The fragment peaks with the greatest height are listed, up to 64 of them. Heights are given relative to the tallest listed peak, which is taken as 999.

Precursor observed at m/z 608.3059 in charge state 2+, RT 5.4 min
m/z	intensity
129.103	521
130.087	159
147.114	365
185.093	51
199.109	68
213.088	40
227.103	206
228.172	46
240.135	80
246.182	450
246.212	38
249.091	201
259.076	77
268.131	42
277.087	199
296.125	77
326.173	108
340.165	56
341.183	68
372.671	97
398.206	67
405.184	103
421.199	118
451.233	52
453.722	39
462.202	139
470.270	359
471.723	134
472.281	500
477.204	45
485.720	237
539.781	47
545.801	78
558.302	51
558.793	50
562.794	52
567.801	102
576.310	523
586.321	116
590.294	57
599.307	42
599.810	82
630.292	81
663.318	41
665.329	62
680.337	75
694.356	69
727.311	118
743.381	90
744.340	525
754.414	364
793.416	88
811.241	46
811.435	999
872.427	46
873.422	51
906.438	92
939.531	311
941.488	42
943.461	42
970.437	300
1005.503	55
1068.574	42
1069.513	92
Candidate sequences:
- M[+15.9949]EKGPANPEVK | firm, 99%
Intensity explained: 84%
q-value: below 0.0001
Protein: MarR-type HTH domain (DEACI_0670, A0A8S0WW30)
Organism: Acididesulfobacillus acetoxydans
Measured neutral mass: 1214.597 Da
Order not shown by the fragments: P5-A6
Fragment matches: 129.103: y1-H2O | 130.087: y1-NH3 | 147.114: y1 | 199.109: int. PE-CO | 213.088: b2-CH4SO | 227.103: int. PE | 228.172: y2-H2O | 246.182: y2 | 249.091: a2 | 259.076: b2-H2O | 277.087: b2 | 326.173: int. PEV | 340.165: int. GPAN | 341.183: b3-CH4SO | 372.671: b7++ | 398.206: b4-CH4SO | 405.184: b3 | 421.199: b8++ | 462.202: b4 | 470.270: y9++ | 472.281: y4 | 477.204: b9-NH3++ | 485.720: b9++ | 576.310: p-CH4SO++ | 586.321: y5 | 599.307: p-H2O++ | 630.292: b6 | 680.337: b7-CH4SO | 727.311: b7-NH3 | 744.340: b7 | 754.414: y7 | 793.416: y8-H2O | 811.435: y8 | 906.438: b9-CH4SO | 939.531: y9 | 970.437: b9 | 1005.503: b10-CH4SO | 1068.574: y10 | 1069.513: b10

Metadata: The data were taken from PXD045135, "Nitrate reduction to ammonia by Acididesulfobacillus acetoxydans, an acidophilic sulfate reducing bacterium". Sample: Acididesulfobacillus acetoxydans. The sample: strain: DSM 29876; material: cells; medium: anoxic basal medium with glycerol and yeast extract; time: mid-exponential phase; treatment: nitrate as electron acceptor (20 mM nitrate). The proteins had been digested by trypsin. Instrument and fragmentation method: Orbitrap Exploris 480, HCD.